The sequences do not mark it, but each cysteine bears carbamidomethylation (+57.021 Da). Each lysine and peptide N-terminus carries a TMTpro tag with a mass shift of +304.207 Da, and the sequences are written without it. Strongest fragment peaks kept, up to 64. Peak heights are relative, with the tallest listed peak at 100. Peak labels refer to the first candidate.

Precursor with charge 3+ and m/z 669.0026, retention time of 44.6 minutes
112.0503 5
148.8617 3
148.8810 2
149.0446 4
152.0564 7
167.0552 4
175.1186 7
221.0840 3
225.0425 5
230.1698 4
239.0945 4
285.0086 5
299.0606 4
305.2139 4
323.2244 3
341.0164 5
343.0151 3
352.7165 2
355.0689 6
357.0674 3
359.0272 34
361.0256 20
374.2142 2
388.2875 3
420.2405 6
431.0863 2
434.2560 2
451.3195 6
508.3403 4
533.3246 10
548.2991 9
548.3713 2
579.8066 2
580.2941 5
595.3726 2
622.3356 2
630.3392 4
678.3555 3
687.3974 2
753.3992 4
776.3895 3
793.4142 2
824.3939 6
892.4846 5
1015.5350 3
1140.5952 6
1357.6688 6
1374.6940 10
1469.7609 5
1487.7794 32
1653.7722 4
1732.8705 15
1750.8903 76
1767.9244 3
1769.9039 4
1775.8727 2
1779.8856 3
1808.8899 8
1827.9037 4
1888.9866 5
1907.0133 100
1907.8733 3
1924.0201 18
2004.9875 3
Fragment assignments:
y(1) 175.1186
y(3) 374.2142
b(1) 420.2405
b(2) 533.3246
b(4) 687.3974
b(7) 1015.5350
y(5)-H3PO4 580.2941
y(7)-H3PO4 793.4142
y(8)-H3PO4 892.4846
y(13)-H3PO4 1374.6940
y(14)-H3PO4 1487.7794
parent 2004.9875
tag ion 305.2139
Proposed peptide: DLPGQAEVGRHS(ph)QAR (very strong)
Molecular formula: C74[13C]7H135N26[15N]2O29P
Error: -0.2 ppm
Backbone bonds with an ion: 6 of 14
Observed mass: 2003.986 Da
Residues whose order the peaks leave open: P3-G4, Q5-E7, V8-S12, Q13-A14

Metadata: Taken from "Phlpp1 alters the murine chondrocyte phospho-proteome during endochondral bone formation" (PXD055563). Sample species: Mus musculus. Sample details: material: chondrocytes; extract: phosphopeptide enriched (Fe-NTA); fraction: 02. The peptides come from proteins digested with trypsin. Mass spectrometer: Orbitrap Fusion Lumos.